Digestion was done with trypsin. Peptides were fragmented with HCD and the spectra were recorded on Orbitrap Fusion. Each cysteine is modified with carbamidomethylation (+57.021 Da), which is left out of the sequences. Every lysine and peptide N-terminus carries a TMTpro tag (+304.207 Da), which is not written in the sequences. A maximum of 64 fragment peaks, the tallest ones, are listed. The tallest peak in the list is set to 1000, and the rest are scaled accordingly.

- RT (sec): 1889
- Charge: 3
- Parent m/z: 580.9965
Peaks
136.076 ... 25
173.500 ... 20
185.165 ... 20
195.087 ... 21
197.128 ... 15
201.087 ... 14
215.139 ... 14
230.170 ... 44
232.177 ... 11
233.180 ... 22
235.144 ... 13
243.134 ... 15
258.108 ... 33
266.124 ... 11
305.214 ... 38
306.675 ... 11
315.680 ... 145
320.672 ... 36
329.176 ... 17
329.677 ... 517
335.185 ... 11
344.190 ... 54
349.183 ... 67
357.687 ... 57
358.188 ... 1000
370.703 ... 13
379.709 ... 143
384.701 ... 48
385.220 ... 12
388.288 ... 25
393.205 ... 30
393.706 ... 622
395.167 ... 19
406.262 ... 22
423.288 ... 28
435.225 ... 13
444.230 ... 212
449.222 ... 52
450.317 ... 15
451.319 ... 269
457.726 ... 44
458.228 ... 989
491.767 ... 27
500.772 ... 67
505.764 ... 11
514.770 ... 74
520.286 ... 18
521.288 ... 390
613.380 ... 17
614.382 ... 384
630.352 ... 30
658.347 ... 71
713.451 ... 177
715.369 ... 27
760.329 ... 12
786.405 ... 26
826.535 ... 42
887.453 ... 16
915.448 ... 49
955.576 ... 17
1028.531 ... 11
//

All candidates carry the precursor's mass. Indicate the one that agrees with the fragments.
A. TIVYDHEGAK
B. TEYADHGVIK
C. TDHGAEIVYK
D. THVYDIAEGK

Result: C, TDHGAEIVYK. Matches among the b and y ions: 2 for A, 2 for B, 17 for C and 2 for D.

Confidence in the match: near certain, 99%
Annotation: {"y_1": 451.319, "y_2": 614.382, "y_3": 713.451, "y_4": 826.535, "y_5": 955.576, "b_1": 406.262, "b_2": 521.288, "b_3": 658.347, "b_3++": 329.677, "b_4": 715.369, "b_4++": 358.188, "b_5": 786.405, "b_5++": 393.706, "b_6": 915.448, "b_6++": 458.228, "b_7": 1028.531, "b_7++": 514.770, "b_3-H2O++": 320.672, "b_4-H2O++": 349.183, "b_5-H2O++": 384.701, "b_6-H2O++": 449.222, "b_7-H2O++": 505.764, "a_3": 630.352, "a_6": 887.453, "internal-HG": 195.087, "internal-AE": 201.087, "internal-EI-CO": 215.139, "internal-EI": 243.134, "internal-GAE": 258.108, "internal-HGA": 266.124, "internal-HGAE": 395.167, "immonium Y": 136.076, "cleaved tag": 305.214}